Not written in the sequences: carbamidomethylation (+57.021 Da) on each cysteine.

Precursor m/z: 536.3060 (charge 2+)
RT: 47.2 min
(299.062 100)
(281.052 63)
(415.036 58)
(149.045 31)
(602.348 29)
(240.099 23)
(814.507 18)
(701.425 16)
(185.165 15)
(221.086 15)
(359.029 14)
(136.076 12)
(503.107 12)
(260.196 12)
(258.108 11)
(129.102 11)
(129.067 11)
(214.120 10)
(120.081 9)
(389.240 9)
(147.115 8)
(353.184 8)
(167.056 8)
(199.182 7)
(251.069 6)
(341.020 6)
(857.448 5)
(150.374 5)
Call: EQLVNVELK (very strong)
PTMs: none | Formula: C47H82N12O16 | Monoisotopic mass: 1070.5972 Da | Precursor mass error: +0.3 ppm | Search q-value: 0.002 | Species: Aspergillus oryzae | Observed mass: 1070.597 Da | Peptide ends: one end was not made by the enzyme
Explained peaks:
y(1)-18	129.10
y(1)	147.12
b(2)-18	240.10
b(2)	258.11
y(2)	260.20
b(3)-18	353.18
y(3)	389.24
y(5)	602.35
y(6)	701.43
y(7)	814.51

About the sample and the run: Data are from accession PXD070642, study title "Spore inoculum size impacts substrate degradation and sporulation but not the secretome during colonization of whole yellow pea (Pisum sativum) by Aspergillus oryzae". Species listed for the study: Lathyrus oleraceus and Aspergillus oryzae RIB40. Aqueous extracts of colonized peas; SDC lysis, TCEP/CAA reduction-alkylation, Lys-C/trypsin digestion, C18 cleanup; nanoLC C18 85 min gradient, Orbitrap Exploris 480 DDA HCD, technical triplicates. Digestion was done with trypsin. Acquisition was done on Orbitrap Exploris 480.